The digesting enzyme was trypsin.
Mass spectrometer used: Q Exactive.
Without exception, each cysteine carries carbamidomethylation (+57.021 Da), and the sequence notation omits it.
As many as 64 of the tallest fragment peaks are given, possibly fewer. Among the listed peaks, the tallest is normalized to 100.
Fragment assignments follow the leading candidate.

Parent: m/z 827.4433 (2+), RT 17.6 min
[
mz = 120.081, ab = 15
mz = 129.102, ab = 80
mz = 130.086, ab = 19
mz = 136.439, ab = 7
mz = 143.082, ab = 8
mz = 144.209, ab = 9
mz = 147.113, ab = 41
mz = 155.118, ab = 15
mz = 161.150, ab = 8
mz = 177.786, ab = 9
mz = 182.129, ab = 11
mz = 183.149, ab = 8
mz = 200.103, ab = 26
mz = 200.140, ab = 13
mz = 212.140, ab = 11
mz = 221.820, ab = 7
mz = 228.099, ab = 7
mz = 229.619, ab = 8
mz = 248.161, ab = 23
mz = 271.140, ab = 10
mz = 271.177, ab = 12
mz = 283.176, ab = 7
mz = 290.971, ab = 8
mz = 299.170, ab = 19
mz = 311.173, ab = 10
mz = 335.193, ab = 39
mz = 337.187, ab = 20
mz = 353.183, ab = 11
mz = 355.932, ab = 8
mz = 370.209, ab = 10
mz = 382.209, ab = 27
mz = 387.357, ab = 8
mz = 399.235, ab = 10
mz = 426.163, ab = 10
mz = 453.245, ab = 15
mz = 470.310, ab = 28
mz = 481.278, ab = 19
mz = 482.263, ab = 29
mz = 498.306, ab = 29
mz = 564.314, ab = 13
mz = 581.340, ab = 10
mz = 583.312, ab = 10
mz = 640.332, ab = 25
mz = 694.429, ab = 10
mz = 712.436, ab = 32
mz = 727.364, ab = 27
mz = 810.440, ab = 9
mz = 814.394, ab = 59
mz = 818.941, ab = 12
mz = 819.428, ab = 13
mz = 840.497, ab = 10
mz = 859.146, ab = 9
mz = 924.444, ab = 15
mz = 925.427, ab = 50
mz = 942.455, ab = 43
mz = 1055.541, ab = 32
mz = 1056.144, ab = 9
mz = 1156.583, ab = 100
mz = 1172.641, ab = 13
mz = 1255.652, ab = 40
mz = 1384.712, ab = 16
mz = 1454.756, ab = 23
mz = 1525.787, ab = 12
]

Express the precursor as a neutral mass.
1652.872 Da, where the mass equals 2 times (m/z − 1.00728).

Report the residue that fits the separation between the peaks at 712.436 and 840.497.
The gap is 128.061, which matches glutamine (Q), residue mass 128.059.

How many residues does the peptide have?
Number of residues: 16.

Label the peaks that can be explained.
147.113: y1+ +K | 248.161: y2+ +T | 335.193: y3+ +S | 482.263: y4+ +F | 583.312: y5+ +T | 640.332: y6+ +G | 727.364: y7+ +S | 814.394: y8+ +S | 942.455: y9+ +Q | 1055.541: y10+ +I | 1156.583: y11+ +T | 1255.652: y12+ +V | 1454.756: y14+ +AQ | 1525.787: y15+ +A | 200.140: b2+ +KA | 271.177: b3+ +A | 399.235: b4+ +Q | 498.306: b5+ +V | 712.436: b7+ +TI | 840.497: b8+ +Q | 1172.641: b12+ | 129.102: y1-H2O+ | 130.086: y1-NH3+ | 924.444: y9-H2O+ | 925.427: y9-NH3+ | 182.129: b2-H2O+ | 382.209: b4-NH3+ | 481.278: b5-NH3+ | 581.340: b6-H2O+ | 694.429: b7-H2O+ | 470.310: a5+ | 818.941: precursor-NH3++ | 143.082: AA internal | 200.103: AQ internal | 271.140: AAQ internal | 299.170: AQV internal | 370.209: AAQV internal | 120.081: imm. F

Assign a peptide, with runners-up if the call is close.
KAAQVTIQSSGTFSTK
Conf.: confident, 99%